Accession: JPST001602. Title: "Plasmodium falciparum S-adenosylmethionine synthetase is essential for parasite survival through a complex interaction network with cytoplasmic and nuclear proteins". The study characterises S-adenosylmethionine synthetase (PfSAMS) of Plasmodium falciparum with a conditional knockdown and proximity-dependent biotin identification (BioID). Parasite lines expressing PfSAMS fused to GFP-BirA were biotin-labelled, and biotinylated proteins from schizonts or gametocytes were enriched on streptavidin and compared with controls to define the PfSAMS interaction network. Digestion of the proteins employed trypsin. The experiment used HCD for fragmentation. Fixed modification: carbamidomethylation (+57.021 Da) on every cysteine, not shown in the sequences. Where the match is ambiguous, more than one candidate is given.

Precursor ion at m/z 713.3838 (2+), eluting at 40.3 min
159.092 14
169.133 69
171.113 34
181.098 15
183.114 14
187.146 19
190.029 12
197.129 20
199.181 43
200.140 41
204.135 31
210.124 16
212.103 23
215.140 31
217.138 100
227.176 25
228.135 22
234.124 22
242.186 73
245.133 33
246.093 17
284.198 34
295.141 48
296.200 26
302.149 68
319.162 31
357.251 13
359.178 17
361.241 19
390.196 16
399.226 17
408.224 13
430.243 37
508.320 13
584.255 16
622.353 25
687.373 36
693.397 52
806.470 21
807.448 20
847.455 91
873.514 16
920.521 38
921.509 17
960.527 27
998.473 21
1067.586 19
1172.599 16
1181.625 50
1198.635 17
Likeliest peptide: IMNFNLANFTIK
P(correct): 99%
Close rivals: none
Calculated monoisotopic mass: 1424.7486 Da
Cleavages seen: 8 of 11
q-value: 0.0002
Stretches of unproven order: I1-M2, T10-K12
Fragment annotation: 361.24 y3+ | 508.32 y4+ | 622.35 y5+ | 693.40 y6+ | 806.47 y7+ | 920.52 y8+ | 1067.59 y9+ | 1181.63 y10+ | 245.13 b2+ | 359.18 b3+ | 242.19 y2-H2O+ | 217.14 a2+